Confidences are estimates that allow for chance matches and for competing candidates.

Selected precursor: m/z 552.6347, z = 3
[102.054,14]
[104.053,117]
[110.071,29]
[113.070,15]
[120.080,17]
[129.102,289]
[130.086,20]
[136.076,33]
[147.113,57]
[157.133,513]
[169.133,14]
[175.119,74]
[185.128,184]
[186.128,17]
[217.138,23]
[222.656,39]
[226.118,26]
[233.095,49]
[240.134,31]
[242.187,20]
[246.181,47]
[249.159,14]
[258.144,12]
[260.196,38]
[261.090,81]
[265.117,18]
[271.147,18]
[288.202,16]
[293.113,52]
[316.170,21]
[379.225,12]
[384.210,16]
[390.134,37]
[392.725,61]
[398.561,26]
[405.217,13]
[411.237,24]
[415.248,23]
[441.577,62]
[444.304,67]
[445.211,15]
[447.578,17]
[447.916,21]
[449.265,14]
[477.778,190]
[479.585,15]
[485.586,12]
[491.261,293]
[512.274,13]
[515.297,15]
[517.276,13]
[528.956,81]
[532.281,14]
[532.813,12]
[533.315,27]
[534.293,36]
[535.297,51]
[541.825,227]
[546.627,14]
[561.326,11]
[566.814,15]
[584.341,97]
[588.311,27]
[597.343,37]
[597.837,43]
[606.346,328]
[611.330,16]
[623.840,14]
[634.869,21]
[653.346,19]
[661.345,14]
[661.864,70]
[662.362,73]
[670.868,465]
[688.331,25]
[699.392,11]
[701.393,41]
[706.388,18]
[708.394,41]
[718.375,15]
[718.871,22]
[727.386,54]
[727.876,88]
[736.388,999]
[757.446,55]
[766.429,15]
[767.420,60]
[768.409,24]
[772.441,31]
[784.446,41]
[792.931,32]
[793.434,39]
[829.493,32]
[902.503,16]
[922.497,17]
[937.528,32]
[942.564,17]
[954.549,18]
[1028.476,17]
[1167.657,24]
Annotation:
175.119  y1 +R
288.202  y2 +L
444.304  y3 +R
222.656  y3++
784.446  y6 +PQD
392.725  y6++
449.265  y7++ +L
954.549  y8 +G
477.778  y8++
541.825  y9++ +K
606.346  y10++ +E
670.868  y11++ +E
447.578  y11+++
736.388  y12++ +M
491.261  y12+++
792.931  y13++ +I
528.956  y13+++
185.128  b2 +AI
316.170  b3 +M
445.211  b4 +E
766.429  y6-H2O
767.420  y6-NH3
384.210  y6-NH3++
937.528  y8-NH3
533.315  y9-NH3++
597.343  y10-H2O++
597.837  y10-NH3++
661.864  y11-H2O++
727.386  y12-H2O++
727.876  y12-NH3++
157.133  a2
546.627  precursor-H2O+++
226.118  internal PQ
233.095  internal ME-CO
240.134  internal EK-H2O
258.144  internal EK
261.090  internal ME
390.134  internal MEE
102.054  imm E
104.053  imm M
447.916  y11+++ 13C
662.362  y11-H2O++ 13C
793.434  y13++ 13C
Potential peptides:
* AIMEEKGLPQDRLR - 0.99
Precursor mass error: -0.1 ppm; Explained intensity: 73%; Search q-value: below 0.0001; Species: Akkermansia muciniphila; Order not shown by the fragments: P9-D11
Likely co-fragmented peptide: YLKLAENVR (2+), giving y4 517.276, y5 588.311, y6 701.393, y7 829.493

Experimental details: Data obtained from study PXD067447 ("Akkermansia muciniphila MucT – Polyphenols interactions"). Origin (species): Akkermansia muciniphila ATCC BAA-835. The sample: strain: MucT (ATCC BAA-835); material: cells; medium: basal medium; treatment: vehicle control; time: 21 h. Proteolytic enzyme: trypsin. Fragment spectra were generated by HCD and measured on Orbitrap Exploris 480.